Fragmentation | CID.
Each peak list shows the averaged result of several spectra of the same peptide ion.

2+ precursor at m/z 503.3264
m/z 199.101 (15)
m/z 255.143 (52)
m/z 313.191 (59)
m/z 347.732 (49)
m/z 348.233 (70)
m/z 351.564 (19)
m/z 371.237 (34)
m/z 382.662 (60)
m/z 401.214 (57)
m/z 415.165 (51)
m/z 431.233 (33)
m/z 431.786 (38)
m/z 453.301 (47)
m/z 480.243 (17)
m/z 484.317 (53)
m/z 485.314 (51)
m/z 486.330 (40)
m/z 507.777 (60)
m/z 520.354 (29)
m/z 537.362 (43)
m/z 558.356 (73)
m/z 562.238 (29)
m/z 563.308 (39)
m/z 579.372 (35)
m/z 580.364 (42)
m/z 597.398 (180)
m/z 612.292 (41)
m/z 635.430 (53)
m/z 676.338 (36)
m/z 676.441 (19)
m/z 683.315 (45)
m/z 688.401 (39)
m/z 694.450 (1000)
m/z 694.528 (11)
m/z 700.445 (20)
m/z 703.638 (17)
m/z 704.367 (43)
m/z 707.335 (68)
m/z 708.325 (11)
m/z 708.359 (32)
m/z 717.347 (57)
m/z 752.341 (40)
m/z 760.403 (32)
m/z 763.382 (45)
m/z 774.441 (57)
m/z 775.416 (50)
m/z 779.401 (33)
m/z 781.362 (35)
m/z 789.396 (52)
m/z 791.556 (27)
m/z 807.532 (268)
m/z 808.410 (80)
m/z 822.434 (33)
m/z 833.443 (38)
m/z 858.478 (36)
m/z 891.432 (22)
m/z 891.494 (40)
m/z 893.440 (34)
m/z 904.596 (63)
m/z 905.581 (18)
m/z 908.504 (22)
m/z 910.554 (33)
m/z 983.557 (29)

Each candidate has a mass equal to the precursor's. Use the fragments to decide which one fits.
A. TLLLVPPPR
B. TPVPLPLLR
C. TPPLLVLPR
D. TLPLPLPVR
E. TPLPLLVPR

Best fit: E
Matched b and y ions by option: 1 for A, 3 for B, 5 for C, 6 for D and 9 for E.

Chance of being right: 99%
Fragment assignments: y3 +VPR at 371.237; y4 +L at 484.317; y5 +L at 597.398; y6 +P at 694.450; y6²⁺ at 347.732; y7 +L at 807.532; y8 +P at 904.596; b2 +TP at 199.101; b6 at 635.430; y2-NH3 at 255.143; y5-NH3 at 580.364